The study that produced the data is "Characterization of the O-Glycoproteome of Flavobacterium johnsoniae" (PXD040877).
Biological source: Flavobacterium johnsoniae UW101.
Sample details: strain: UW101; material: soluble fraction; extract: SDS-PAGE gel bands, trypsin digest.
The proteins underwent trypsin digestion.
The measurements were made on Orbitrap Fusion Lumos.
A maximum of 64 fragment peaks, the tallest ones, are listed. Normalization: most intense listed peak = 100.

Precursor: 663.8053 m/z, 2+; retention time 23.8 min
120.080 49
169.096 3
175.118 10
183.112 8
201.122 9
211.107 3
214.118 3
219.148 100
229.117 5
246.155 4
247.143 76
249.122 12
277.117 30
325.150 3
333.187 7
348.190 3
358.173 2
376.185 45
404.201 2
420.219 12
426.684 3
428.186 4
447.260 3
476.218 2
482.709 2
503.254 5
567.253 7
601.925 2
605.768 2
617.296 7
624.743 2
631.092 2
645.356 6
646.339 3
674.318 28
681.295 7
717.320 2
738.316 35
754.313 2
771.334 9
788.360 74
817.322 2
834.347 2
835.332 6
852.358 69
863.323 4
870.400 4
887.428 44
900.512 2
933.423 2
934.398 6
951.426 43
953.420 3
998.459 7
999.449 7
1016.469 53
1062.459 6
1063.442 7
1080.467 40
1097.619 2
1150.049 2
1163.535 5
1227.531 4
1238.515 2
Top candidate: VFEVNGNM[Oxidation]SSAR - confident, 99%
Mods: oxidation on M8 | Elemental formula: C54H87N17O20S | Monoisotopic mass: 1325.6034 Da | Mass error: -5.5 ppm | Protein: Membrane protein YfhO (Fjoh_2424, A5FH64) | Position in protein: 577-588 | Residues whose order the peaks leave open: none
Ions assigned: [(120.080, "immonium F"), (175.118, "y_1"), (201.122, "int EV-CO"), (211.107, "int EV-H2O"), (214.118, "int VN"), (219.148, "a_2"), (229.117, "int EV"), (246.155, "y_2"), (247.143, "b_2"), (249.122, "int FE-CO"), (277.117, "int FE"), (333.187, "y_3"), (348.190, "a_3"), (358.173, "b_3-H2O"), (376.185, "b_3"), (420.219, "y_4"), (426.684, "y_8(2+)"), (476.218, "y_9(2+)"), (503.254, "y_5-CH4SO"), (567.253, "y_5"), (617.296, "y_6-CH4SO"), (674.318, "y_7-CH4SO"), (681.295, "y_6"), (738.316, "y_7"), (788.360, "y_8-CH4SO"), (834.347, "y_8-H2O"), (835.332, "y_8-NH3"), (852.358, "y_8"), (887.428, "y_9-CH4SO"), (933.423, "y_9-H2O"), (934.398, "y_9-NH3"), (951.426, "y_9"), (1016.469, "y_10-CH4SO"), (1062.459, "y_10-H2O"), (1063.442, "b_10-H2O"), (1080.467, "y_10"), (1163.535, "y_11-CH4SO"), (1227.531, "y_11")]